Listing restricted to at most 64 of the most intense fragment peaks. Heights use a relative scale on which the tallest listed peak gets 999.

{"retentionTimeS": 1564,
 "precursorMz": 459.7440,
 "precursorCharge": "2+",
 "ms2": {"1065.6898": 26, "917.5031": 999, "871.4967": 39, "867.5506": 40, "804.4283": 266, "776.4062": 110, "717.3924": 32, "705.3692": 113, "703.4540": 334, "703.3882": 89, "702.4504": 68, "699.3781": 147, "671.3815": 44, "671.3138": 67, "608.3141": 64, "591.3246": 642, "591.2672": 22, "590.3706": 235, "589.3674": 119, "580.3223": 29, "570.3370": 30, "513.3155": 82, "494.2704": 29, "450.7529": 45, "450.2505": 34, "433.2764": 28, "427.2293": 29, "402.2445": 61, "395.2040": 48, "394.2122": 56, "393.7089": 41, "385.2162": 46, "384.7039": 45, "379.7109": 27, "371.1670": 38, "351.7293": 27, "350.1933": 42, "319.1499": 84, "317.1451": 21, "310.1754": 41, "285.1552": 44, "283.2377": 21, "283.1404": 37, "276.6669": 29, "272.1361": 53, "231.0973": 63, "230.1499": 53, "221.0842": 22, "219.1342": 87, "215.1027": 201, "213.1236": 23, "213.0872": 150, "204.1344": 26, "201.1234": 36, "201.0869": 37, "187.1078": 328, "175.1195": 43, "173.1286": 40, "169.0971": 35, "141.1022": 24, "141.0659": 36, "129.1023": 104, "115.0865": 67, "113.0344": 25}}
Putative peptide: AAANPVYGR [99%]
Formula: C40H63N13O12
Calculated mass: 917.4719 Da
Mass error: +1.7 ppm
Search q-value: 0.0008
Neutral mass: 917.473 Da
Fragment matches: 115.0865 a2, 175.1195 y1, 395.2040 y3, 494.2704 y4, 591.3246 y5, 705.3692 y6, 776.4062 y7

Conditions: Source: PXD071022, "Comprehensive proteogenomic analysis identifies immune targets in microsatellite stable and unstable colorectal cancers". Origin (species): Homo sapiens. Sample conditions: material: primary tumor tissue (colon); clinical group: colorectal adenocarcinoma; extract: HLA class I peptides (W6/32 immunoprecipitation). Digestion enzyme: none used. Instrument = Orbitrap Ascend.